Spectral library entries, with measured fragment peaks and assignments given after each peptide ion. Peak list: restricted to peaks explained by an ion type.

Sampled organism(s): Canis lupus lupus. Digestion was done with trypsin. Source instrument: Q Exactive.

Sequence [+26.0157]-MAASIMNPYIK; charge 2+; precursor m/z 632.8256
104.053 40 immonium M
129.102 59 y_1-H2O
130.068 97 a_1
130.086 30 y_1-NH3
136.075 91 immonium Y
147.112 67 y_1
158.063 31 b_1
173.128 28 int. SI-CO
201.105 100 a_2
201.122 48 int. SI
212.103 28 int. NP
229.099 90 b_2
260.195 29 y_2
261.123 26 int. PY
300.136 45 b_3
374.206 25 int. PYI
387.168 31 b_4
520.309 89 y_4
765.384 34 y_6
1036.542 73 y_9
Match probability: 0.90

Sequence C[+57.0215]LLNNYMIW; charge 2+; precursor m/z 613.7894
86.097 100 immonium L/I
104.053 30 immonium M
136.075 42 immonium Y
159.091 22 immonium W
205.096 90 y_1
246.127 11 a_2
274.121 11 b_2
318.180 25 y_2
387.205 8 b_3
392.157 17 int. NNY
501.250 7 b_4
598.265 10 b_5-NH3
761.329 20 b_6-NH3
778.350 19 b_6
892.367 6 b_7-NH3
Match probability: 0.99